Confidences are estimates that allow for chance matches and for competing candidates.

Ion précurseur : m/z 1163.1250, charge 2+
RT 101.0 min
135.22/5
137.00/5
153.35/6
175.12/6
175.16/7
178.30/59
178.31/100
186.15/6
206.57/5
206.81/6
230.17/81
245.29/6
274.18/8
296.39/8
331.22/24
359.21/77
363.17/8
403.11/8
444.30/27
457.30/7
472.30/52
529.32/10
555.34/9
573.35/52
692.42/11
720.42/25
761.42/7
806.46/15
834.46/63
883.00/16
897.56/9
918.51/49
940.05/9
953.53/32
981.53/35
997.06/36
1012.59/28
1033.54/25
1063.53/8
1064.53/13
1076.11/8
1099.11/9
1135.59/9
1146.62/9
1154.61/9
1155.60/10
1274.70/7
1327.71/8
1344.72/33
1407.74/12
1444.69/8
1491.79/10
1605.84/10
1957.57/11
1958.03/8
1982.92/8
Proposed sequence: [+229.1629]-EITFNFPTIDK[+229.1629]LDGQE, 0.99
Modified residues: a TMT 6/10/11-plex tag on the N-terminus and a TMT 6/10/11-plex tag on K11; Elemental formula: C100[13C]8H167N21[15N]2O33; Precursor error: +2.1 ppm; Backbone bonds with an ion: 11 of 15; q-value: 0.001; Taxon: Arabidopsis thaliana
Explained peaks: 230.17 whole tag, 359.21 b1, 834.46 b5, 472.30 b2, 573.35 b3, 918.51 y6, 997.06 b13++, 981.53 b6, 1344.72 y10, 953.53 a6, 444.30 a2, 720.42 b4, 1033.54 y7, 331.22 a1, 883.00 b11++, 806.46 a5, 1407.74 b10, 692.42 a4, 1491.79 y11, 1605.84 y12, 555.34 b3-H2O, 897.56 int. PTIDK[+229.1629]L, 1146.62 y8, 1154.61 prec-NH3++, 363.17 int. TFN, 1274.70 b9-H2O

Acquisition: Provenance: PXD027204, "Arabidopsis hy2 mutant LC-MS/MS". Taxonomy: Arabidopsis thaliana. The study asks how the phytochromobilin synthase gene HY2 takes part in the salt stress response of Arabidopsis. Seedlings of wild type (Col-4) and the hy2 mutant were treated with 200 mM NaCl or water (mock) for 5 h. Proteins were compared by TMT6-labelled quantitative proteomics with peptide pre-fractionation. Sample conditions: strain: Col-4; material: seedlings; genotype: wild type; medium: half-strength Murashige and Skoog, 1% sucrose, agar; fraction: 5. Proteolysis: trypsin. Data were collected with HCD fragmentation on Orbitrap Fusion Lumos.